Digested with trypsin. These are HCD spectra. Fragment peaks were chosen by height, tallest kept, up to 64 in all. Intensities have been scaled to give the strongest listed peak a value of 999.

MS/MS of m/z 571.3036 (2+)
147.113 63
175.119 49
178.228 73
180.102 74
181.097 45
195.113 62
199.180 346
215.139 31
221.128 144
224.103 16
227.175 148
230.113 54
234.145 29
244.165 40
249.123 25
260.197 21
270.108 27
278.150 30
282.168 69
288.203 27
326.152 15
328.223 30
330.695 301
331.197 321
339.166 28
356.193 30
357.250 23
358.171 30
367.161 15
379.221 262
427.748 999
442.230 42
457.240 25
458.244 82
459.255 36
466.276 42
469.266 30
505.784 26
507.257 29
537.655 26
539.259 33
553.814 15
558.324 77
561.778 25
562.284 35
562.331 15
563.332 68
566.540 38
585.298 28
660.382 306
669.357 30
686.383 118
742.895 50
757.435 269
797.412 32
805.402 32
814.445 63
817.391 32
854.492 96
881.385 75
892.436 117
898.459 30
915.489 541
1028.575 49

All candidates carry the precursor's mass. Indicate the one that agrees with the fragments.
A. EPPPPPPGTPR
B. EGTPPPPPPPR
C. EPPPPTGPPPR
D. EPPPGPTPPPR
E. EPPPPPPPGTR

B, EGTPPPPPPPR. In terms of matched b and y ions, the counts are 2 for A, 10 for B, 3 for C, 3 for D and 2 for E.

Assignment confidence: very high
Peak annotations:
| m/z | ion |
|---|---|
| 175.12 | y1 +R |
| 466.28 | y4 +PPP |
| 563.33 | y5 +P |
| 282.17 | y5 2+ |
| 660.38 | y6 +P |
| 330.70 | y6 2+ |
| 757.44 | y7 +P |
| 379.22 | y7 2+ |
| 854.49 | y8 +P |
| 427.75 | y8 2+ |
| 469.27 | y9-H2O 2+ |
| 270.11 | b3-H2O |
| 367.16 | b4-H2O |
| 195.11 | int(PP) |
Probable co-eluting peptide: IITQQVQPSK, charge 2, m/z 571.33; its peaks: y1 147.11, b2 227.18, y2 234.15, b3 328.22, y3 331.20, y4 459.26, y5 558.32, y6 686.38, y7 814.45, y8 915.49, y9 1028.58